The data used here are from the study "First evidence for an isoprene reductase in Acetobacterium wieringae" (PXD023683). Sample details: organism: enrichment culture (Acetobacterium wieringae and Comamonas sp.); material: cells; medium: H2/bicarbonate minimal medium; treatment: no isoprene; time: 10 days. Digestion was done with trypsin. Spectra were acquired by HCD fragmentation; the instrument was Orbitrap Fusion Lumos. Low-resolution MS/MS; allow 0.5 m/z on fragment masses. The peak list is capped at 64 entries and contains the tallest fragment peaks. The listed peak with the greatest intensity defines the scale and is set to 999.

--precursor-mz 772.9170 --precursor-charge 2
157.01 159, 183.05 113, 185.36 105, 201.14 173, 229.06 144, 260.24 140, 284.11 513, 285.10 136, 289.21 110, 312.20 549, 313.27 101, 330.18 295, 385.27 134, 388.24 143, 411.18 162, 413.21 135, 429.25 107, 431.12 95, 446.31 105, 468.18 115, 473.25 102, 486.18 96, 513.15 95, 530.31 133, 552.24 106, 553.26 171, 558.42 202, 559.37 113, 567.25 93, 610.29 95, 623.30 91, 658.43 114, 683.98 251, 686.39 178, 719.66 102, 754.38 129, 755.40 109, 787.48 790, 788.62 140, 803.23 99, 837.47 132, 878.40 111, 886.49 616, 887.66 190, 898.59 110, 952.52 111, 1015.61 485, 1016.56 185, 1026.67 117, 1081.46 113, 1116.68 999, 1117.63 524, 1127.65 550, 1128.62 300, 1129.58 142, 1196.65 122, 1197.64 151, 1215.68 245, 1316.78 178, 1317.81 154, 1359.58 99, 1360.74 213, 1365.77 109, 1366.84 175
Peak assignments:
y2 +NR 289.21
y3 +V 388.24
y5 +AV 558.42
y6 +Q 686.39
y7 +T 787.48
y8 +V 886.49
y9 +E 1015.61
y10 +T 1116.68
y11 +V 1215.68
y12 +T 1316.78
b2 +EV 229.06
b3 +T 330.18
b4 +V 429.25
b5 +T 530.31
b3-H2O 312.20
b4-H2O 411.18
a2 201.14
y7 iso1 788.62
y8 iso1 887.66
y9 iso1 1016.56
y10 iso1 1117.63
y12 iso1 1317.81
Peptide: EVTVTEVTQAVVNR
Confidence in the match: firm
Alternatives: nothing close
Modifications: none; Molecular formula: C65H113N19O24; Monoisotopic mass: 1543.8206 Da; Precursor mass error: -0.7 ppm; Share of listed intensity explained: 52%; Bond coverage: 10 of 13; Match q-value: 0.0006